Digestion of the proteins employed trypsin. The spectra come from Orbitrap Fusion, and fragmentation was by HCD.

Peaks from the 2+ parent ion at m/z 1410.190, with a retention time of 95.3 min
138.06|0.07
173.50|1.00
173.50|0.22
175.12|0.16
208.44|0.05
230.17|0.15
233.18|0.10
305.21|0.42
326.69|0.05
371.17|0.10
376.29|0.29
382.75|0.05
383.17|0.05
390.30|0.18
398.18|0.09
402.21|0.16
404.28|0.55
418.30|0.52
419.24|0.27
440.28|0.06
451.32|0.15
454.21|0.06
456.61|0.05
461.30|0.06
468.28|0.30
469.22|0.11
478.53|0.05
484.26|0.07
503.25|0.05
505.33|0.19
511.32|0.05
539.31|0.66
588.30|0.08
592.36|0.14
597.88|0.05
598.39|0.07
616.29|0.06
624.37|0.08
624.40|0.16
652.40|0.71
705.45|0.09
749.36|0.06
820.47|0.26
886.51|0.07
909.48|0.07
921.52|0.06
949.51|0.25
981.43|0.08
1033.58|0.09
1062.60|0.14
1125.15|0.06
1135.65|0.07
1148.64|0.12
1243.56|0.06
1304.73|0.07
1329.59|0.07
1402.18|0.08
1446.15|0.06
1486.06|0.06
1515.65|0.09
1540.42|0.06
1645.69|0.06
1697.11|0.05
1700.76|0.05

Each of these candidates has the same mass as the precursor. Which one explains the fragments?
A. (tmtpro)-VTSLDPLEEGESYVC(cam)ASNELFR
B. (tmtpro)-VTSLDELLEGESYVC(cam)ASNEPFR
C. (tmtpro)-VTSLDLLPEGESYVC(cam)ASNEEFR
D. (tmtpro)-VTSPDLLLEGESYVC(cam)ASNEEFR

(B)
In terms of matched b and y ions, the counts are 6 for A, 13 for B, 6 for C and 4 for D.

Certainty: near certain
Fragment annotation: 175.12 [y1] | 305.21 [intact tag] | 376.29 [a1] | 402.21 [y3-17] | 404.28 [b1] | 419.24 [y3] | 505.33 [b2] | 592.36 [b3] | 705.45 [b4] | 749.36 [y6] | 820.47 [b5] | 921.52 [a6] | 949.51 [b6] | 1062.60 [b7] | 1304.73 [b9] | 1329.59 [y11] | 1515.65 [y13]